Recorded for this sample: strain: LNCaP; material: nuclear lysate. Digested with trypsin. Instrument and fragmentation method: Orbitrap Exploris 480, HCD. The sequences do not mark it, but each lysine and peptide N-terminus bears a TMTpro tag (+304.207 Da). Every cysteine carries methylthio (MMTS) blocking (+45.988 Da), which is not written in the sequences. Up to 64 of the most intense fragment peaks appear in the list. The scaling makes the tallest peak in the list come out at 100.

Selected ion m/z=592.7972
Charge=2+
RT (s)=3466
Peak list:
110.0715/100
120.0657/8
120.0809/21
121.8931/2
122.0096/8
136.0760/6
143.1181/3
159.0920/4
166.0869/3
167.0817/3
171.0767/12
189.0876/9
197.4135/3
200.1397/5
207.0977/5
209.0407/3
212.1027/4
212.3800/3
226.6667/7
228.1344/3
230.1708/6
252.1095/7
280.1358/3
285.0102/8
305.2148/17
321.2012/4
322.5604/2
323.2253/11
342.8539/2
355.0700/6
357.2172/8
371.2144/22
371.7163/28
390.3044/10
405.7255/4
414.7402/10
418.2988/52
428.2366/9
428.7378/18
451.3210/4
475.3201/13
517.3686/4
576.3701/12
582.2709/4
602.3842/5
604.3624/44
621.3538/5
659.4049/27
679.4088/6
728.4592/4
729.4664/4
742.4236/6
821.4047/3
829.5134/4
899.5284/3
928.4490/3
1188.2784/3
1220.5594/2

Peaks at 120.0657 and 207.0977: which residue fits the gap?
The spacing of 87.0320 matches serine (S), whose residue mass is 87.0320.

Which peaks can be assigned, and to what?
y1+ 120.0657; y2+ 207.0977; b1+ 418.2988; b3+ 602.3842; b4+ 659.4049; b6+ 829.5134; y2-H2O+ 189.0876; a1+ 390.3044; int(GLG) 228.1344; cleaved tag 305.2148

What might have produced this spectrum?
LPSGLGCST
Match probability: 99%
Close rivals: n/a